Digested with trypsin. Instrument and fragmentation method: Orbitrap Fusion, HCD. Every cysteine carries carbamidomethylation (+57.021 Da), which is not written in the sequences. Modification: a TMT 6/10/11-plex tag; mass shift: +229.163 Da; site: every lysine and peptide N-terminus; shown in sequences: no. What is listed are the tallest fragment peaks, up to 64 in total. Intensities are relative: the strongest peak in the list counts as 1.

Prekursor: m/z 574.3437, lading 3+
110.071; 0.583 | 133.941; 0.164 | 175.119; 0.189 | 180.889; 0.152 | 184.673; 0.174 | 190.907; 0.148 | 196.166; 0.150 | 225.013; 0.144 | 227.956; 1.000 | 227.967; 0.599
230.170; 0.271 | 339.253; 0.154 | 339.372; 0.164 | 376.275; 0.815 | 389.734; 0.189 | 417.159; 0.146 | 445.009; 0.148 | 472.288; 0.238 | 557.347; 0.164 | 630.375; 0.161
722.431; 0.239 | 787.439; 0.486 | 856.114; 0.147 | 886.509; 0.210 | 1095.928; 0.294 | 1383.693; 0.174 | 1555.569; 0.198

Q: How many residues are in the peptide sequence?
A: Residue count: 13.

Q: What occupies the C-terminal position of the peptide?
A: Residue: arginine (R).

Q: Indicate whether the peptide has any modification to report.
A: No modifications to list.

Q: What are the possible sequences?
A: IDVTEVIHLPSIR, 99%

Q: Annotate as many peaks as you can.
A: 175.12 y1, 472.29 y4, 722.43 y6, 557.35 b3, 787.44 b5, 886.51 b6, 110.07 Imm-H, 230.17 tag ion

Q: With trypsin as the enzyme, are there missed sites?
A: Count: 0.

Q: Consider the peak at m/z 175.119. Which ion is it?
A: m/z: 175.119 | Ion: y1 | Description: the last residue (R), charge 1+

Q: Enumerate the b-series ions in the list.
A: b3, b5 and b6.